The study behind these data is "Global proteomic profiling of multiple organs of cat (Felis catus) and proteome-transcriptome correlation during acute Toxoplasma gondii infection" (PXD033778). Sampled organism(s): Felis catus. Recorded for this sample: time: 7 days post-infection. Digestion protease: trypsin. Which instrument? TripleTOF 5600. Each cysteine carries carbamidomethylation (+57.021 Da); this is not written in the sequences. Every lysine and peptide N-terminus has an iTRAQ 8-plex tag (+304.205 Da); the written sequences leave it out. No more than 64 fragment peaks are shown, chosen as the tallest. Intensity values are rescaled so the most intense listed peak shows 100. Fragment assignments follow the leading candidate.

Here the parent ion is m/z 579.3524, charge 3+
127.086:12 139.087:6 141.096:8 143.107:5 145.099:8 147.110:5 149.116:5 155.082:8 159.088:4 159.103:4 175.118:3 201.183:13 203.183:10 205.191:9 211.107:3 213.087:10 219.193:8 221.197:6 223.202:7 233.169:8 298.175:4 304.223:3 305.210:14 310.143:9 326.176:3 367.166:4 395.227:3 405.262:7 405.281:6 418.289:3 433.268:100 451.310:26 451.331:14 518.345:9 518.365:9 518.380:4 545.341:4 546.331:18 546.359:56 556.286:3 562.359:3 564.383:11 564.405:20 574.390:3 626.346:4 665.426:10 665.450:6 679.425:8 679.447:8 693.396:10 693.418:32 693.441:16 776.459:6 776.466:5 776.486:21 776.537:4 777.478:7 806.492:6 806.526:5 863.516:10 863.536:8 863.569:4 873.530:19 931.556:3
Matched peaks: int GP-CO at 127.09, int GP at 155.08, int PD at 213.09, cleaved tag at 305.21, a1 at 405.28, b1 at 433.27, y1 at 451.31, a2 at 518.37, b2 at 546.36, y2 at 564.41, a3 at 665.43, y3 at 679.43, b3 at 693.42, y4 at 776.49, b4 at 806.49, b5 at 863.54, y5 at 873.53
Possible peptides:
1. QIFIGPPDIK (prob. 99%)
Mods: only the fixed ones
Chemical formula: C68[13C]14H134N18[15N]2O20
Precursor mass error: -8.1 ppm
From protein: AAA+ ATPase domain-containing protein (AFG3L2, A0ABI7W9F3)
Position in protein: 473-482
Precursor neutral mass: 1735.035 Da
Stretches of unproven order: none